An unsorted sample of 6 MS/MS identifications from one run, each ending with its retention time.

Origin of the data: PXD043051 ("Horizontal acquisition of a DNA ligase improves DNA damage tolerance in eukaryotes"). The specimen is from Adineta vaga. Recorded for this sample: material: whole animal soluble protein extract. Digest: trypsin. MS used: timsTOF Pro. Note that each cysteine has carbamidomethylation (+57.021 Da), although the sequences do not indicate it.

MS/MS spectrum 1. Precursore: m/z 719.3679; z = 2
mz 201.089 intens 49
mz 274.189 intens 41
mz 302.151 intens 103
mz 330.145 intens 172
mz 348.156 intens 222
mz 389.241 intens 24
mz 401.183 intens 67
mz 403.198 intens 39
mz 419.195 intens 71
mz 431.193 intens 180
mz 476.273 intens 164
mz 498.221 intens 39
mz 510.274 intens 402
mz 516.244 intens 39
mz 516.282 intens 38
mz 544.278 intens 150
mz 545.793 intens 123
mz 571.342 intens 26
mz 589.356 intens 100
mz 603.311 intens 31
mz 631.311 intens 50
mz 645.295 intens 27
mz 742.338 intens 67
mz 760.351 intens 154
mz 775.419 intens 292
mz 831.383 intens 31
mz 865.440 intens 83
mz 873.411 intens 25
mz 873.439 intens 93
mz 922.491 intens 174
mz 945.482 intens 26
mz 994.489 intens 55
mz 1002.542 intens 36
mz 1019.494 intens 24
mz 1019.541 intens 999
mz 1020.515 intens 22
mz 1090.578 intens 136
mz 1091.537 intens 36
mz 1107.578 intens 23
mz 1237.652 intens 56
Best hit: EAFAPFGEISEIK
Certainty: 0.99
Fragment annotation: y(9) (1019.541); y(9)^2 (510.274); y(7) (775.419); b(3) (348.156); PFGE internal (431.193); y(8) (922.491); b(3)-H2O (330.145); y(4) (476.273); PFGEI internal (544.278); y(10) (1090.578); y(10)^2 (545.793); PFG internal (302.151); y(5) (589.356); b(4) (419.195); b(4)-H2O (401.183); y(11) (1237.652); PFGEIS internal (631.311); b(2) (201.089); b(5) (516.244); y(5)-H2O (571.342); y(3) (389.241)
Eluted at 72.7 min

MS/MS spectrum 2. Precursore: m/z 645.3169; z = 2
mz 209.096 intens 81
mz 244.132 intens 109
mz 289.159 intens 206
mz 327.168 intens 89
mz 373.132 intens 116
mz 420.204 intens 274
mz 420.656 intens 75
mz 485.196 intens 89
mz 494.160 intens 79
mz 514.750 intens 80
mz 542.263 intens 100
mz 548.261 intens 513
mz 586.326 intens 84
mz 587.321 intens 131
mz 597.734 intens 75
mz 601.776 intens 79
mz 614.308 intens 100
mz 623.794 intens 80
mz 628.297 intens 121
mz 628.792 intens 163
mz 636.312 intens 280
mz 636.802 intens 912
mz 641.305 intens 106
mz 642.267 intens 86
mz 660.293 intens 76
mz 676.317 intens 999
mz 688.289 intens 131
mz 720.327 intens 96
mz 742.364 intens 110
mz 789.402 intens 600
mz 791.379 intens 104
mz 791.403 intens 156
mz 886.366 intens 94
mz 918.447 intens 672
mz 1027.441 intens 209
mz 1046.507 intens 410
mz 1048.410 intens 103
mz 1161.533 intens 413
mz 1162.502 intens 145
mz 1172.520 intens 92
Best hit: KDQEIQQMGGR
Certainty: 0.99
Fragment annotation: y(6) (676.317); parent-NH3^2 (636.802); y(8) (918.447); y(7) (789.402); y(5) (548.261); y(10) (1161.533); y(9) (1046.507); parent-H2O^2 (636.312); y(4) (420.204); y(3) (289.159); b(6) (742.364); b(2) (244.132); b(5) (614.308); y(9)-H2O^2 (514.750)
Eluted at 8.5 min

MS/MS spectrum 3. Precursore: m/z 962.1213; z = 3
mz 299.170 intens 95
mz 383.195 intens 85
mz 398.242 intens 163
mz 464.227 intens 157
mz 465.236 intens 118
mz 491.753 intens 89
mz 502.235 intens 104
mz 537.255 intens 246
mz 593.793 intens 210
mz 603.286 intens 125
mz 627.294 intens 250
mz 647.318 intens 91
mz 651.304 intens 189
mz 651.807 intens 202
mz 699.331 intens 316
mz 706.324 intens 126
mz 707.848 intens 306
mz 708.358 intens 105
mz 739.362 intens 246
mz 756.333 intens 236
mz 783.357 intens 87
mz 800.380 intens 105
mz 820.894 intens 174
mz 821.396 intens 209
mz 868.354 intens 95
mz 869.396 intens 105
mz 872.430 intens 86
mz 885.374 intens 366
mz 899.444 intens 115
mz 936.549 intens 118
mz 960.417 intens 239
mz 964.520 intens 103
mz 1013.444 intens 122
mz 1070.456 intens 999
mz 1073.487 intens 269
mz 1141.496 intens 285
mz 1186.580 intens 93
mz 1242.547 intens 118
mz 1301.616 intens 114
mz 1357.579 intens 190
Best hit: QAVVDGETCLLDILDTAGQEEYSAMR
Certainty: 0.99
Fragment annotation: y(9) (1070.456); y(7) (885.374); b(7) (699.331); y(10) (1141.496); b(10) (1073.487); y(5) (627.294); b(9) (960.417); y(6) (756.333); y(12) (1357.579); b(4) (398.242); y(4) (464.227); y(8) (1013.444); y(11) (1242.547); b(12) (1301.616); b(8) (800.380); CLLD internal (502.235); y(7)-NH3 (868.354); b(3) (299.170); b(11) (1186.580); b(8)-NH3 (783.357)
Eluted at 95.7 min

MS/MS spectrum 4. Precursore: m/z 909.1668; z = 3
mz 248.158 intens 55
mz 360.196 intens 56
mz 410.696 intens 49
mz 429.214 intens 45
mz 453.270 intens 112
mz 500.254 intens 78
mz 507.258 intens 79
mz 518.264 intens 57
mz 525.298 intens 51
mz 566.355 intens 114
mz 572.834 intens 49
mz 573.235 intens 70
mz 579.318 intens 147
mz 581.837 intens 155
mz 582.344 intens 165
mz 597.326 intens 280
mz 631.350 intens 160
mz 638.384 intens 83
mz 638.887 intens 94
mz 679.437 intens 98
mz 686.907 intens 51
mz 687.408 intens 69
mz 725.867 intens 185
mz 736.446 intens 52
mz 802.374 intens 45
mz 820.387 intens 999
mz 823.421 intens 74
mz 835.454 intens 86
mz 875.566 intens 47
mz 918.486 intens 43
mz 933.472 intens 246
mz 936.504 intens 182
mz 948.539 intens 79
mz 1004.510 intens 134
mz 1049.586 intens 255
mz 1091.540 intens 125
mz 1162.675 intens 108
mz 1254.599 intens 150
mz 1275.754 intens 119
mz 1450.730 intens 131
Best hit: TLGPEVPELIILPVYSALPSEMQTK
Certainty: 0.99
Fragment annotation: y(7) (820.387); b(6) (597.326); b(10) (1049.586); y(8) (933.472); y(13)^2 (725.867); b(9) (936.504); PVYSAL internal (631.350); y(11) (1254.599); b(6)-H2O (579.318); y(9) (1004.510); y(13) (1450.730); y(10) (1091.540); b(12) (1275.754); PELII internal (566.355); PELI internal (453.270); b(11) (1162.675); PELIIL internal (679.437); y(4) (507.258); b(8) (823.421); PSEMQ internal (573.235); PVYSA internal (518.264); y(2) (248.158); y(7)^2 (410.696); y(7)-H2O (802.374); b(9)-H2O (918.486)
Eluted at 97.4 min

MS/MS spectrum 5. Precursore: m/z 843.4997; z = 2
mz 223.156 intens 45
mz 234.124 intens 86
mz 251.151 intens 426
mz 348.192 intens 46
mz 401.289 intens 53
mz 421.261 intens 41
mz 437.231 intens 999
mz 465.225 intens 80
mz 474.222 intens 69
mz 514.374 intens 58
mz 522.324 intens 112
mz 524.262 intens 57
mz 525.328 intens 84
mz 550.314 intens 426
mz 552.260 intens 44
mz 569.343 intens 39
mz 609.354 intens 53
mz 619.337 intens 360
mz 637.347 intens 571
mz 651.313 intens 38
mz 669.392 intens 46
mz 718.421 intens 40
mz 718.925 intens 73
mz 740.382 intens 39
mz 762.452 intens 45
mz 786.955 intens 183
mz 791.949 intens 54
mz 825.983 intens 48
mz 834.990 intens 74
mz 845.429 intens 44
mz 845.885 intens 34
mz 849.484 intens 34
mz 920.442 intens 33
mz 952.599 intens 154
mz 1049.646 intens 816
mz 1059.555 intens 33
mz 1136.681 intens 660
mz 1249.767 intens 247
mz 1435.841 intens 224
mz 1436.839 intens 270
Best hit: LHWISPPNNILIIR
Certainty: 0.99
Fragment annotation: b(3) (437.231); y(9) (1049.646); y(10) (1136.681); b(5) (637.347); b(4) (550.314); b(2) (251.151); b(5)-H2O (619.337); y(12) isotope (1436.839); y(11) (1249.767); y(12) (1435.841); y(13)^2 (786.955); y(8) (952.599); y(9)^2 (525.328); parent-NH3^2 (834.990); y(4) (514.374); HWIS internal (524.262); y(3) (401.289); a(5) (609.354); a(2) (223.156); y(12)^2 (718.421)
Eluted at 73.2 min

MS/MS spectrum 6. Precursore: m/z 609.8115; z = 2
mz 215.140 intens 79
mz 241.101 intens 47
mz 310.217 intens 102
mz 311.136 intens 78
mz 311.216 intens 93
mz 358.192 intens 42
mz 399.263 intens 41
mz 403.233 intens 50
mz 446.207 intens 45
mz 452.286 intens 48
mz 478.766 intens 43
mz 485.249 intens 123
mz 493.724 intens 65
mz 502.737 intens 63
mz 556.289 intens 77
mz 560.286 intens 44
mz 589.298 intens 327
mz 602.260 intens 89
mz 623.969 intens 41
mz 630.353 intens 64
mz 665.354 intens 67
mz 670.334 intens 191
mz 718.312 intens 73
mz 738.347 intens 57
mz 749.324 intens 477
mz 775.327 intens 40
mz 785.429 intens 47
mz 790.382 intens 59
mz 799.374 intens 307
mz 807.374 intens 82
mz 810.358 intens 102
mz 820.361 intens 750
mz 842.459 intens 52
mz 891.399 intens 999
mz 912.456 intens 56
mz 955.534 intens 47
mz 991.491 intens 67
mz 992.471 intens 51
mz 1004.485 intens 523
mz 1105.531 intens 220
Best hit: ITIAACGELDR
Certainty: 0.99
Fragment annotation: y(8) (891.399); y(7) (820.361); y(9) (1004.485); y(6) (749.324); y(5) (589.298); y(10) (1105.531); b(3)-H2O (310.217); b(2) (215.140); y(9)^2 (502.737); y(3) (403.233); b(5)-H2O (452.286); y(8)^2 (446.207); b(4) (399.263)
Eluted at 40.4 min